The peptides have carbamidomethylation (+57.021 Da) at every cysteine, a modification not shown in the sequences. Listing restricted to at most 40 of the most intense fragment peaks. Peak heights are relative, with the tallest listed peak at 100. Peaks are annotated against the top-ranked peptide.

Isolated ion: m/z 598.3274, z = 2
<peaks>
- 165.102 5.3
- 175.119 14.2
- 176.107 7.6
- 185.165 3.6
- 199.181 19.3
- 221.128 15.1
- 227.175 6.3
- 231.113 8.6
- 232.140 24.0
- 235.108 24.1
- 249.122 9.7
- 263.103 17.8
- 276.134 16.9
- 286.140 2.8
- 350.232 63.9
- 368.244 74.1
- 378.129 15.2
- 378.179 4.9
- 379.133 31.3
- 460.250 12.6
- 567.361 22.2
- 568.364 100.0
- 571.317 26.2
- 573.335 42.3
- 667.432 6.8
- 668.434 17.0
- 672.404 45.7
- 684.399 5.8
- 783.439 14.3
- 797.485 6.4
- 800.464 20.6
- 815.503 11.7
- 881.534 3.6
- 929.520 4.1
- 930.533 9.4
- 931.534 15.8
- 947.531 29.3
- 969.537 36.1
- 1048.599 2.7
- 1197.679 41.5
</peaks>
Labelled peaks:
y(1)	175.119
y(2)	232.140
y(4)	460.250
y(5)	573.335
y(6)	672.404
y(7)	800.464
y(8)	947.531
b(2)	249.122
y(7)-NH3	783.439
y(8)-H2O	929.520
b(2)-H2O	231.113
b(3)-H2O	378.179
a(2)	221.128
int. IDG	286.140
Call: FTFQVIIDGR [very strong, 99%]
PTMs: none
Chemical formula: C56H86N14O15
Precursor mass error: +0.5 ppm
Share of listed intensity explained: 30%
Cleavages seen: 7 of 9
From protein: Interferon-induced, double-stranded RNA-activated protein kinase (EIF2AK2, P19525)
Order not fixed by the main ion series: F1-T2, I7-D8

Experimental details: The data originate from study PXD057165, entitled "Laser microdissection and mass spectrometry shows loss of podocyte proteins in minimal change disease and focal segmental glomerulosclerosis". The sample is from Homo sapiens. Conditions of this sample: material: kidney glomeruli (laser-microdissected, FFPE biopsy); clinical group: membranous nephropathy. Proteolysis was carried out with trypsin. Recorded on Q Exactive.